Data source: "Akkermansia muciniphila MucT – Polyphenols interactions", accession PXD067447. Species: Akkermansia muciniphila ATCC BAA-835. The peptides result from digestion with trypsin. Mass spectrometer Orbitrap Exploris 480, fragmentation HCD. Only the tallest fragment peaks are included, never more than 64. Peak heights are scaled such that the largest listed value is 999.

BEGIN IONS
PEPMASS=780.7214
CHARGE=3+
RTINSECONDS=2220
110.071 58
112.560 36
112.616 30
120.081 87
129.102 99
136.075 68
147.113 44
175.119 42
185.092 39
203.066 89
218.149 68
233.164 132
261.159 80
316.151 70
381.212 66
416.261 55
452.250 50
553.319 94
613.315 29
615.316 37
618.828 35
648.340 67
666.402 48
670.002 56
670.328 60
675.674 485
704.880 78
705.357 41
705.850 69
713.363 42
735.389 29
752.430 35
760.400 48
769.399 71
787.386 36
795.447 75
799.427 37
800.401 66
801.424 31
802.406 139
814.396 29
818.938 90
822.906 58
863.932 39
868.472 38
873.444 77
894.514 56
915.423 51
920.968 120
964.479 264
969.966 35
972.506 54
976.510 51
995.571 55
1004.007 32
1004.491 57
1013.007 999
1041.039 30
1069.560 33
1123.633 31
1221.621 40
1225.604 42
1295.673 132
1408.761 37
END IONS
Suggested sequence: SDIPSNEQIRTALDNAYAYAK
Confidence: 99%
PTMs: none
Molecular formula: C101H158N28O36
Share of listed intensity explained: 56%
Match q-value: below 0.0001
Source protein: Glutaminase (glsA, B2UL96)
Peaks accounted for: [(1013.01, "y18^2"), (675.67, "y18^3"), (964.48, "y17^2"), (920.97, "y16^2"), (129.10, "y1-18"), (203.07, "b2"), (316.15, "b3"), (136.08, "immonium Y"), (218.15, "y2"), (381.21, "y3"), (800.40, "y7"), (670.33, "y12-17^2"), (1004.49, "y18-17^2"), (915.42, "y8"), (452.25, "y4"), (147.11, "y1"), (713.36, "b13^2"), (863.93, "y15^2"), (185.09, "int(PS)"), (615.32, "y5"), (799.43, "y14^2"), (1069.56, "y19^2"), (1004.01, "y18-18^2"), (735.39, "y13^2")]
Probable second peptide in the scan: LFESEVVEIGDQTVEIHGIAR (3+, m/z 781.07): y1 175.12, b2 261.16, y4 416.26, y5 553.32, y6 666.40, y7 795.45, y8 894.51, y12 1295.67, y13 1408.76